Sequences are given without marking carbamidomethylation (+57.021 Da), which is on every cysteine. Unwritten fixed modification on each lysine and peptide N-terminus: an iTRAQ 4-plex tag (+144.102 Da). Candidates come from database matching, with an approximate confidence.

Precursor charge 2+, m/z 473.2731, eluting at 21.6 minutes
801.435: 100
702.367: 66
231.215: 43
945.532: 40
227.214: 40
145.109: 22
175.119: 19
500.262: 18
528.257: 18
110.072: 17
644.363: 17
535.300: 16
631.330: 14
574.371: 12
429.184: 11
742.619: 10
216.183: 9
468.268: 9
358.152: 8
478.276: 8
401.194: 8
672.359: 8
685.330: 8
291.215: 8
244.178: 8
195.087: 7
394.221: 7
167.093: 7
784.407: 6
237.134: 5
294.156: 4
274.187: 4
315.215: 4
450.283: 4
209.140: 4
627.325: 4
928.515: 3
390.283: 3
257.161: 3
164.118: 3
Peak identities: {"702.367": "y6", "945.532": "parent", "145.109": "cleaved tag", "175.119": "y1", "110.072": "H immonium", "644.363": "a5", "535.300": "b4", "631.330": "y5", "216.183": "a1", "468.268": "y4", "358.152": "internal YGH", "478.276": "b3", "672.359": "b5", "244.178": "b1", "394.221": "y3-17", "294.156": "internal GHV", "274.187": "y2", "315.215": "b2", "450.283": "a3", "257.161": "y2-17"}
Best match: VAYGHVR
Confidence: 99%
Calculated mass: 944.5314 Da
Mass error: +0.3 ppm
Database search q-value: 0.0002

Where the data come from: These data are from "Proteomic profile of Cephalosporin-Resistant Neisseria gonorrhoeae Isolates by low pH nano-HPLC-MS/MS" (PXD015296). Organism of origin: Neisseria gonorrhoeae. Conditions of this sample: material: cells; medium: GC agar; time: 20 h growth; extract: whole-cell lysate, tryptic peptides; itraq channels: reference strain ATCC 49226 (114) and three cephalosporin-resistant clinical isolates (115, 116, 117). The enzyme used for digestion was trypsin. Instrument used: Q Exactive.